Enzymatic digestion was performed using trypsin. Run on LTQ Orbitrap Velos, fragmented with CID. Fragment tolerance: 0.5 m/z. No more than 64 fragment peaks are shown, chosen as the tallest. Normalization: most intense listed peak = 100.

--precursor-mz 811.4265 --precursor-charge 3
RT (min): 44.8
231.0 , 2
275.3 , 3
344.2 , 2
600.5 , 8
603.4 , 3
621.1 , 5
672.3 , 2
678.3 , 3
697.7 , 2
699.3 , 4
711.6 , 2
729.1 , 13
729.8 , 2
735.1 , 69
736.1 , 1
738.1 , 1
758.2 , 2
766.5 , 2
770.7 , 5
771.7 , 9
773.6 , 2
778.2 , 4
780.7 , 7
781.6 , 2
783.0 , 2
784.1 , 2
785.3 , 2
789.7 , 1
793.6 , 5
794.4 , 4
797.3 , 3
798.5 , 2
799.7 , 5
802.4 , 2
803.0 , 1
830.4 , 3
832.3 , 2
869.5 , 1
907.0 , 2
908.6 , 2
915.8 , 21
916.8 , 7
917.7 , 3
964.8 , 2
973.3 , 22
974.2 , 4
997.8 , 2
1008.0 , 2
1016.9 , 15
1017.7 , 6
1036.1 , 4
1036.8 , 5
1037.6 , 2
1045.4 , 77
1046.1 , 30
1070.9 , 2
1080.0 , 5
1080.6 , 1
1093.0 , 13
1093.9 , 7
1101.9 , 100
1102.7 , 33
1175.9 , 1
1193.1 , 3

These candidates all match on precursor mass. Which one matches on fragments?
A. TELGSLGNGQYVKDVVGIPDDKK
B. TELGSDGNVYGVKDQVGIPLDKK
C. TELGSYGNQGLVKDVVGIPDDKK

It's B: TELGSDGNVYGVKDQVGIPLDKK.

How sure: very strong
What each peak is:
| m/z | ion |
|---|---|
| 275.3 | y(2) |
| 600.5 | y(5) |
| 770.7 | y(7) |
| 997.8 | y(9) |
| 621.1 | y(11)^2+ |
| 699.3 | y(13)^2+ |
| 780.7 | y(14)^2+ |
| 830.4 | y(15)^2+ |
| 915.8 | y(17)^2+ |
| 973.3 | y(18)^2+ |
| 1016.9 | y(19)^2+ |
| 1045.4 | y(20)^2+ |
| 1101.9 | y(21)^2+ |
| 735.1 | y(21)^3+ |
| 603.4 | b(6) |
| 832.3 | b(16)^2+ |
| 1080.0 | b(21)^2+ |
| 771.7 | y(14)-H2O^2+ |
| 1093.0 | y(21)-H2O^2+ |
| 729.1 | y(21)-H2O^3+ |
| 773.6 | b(15)-H2O^2+ |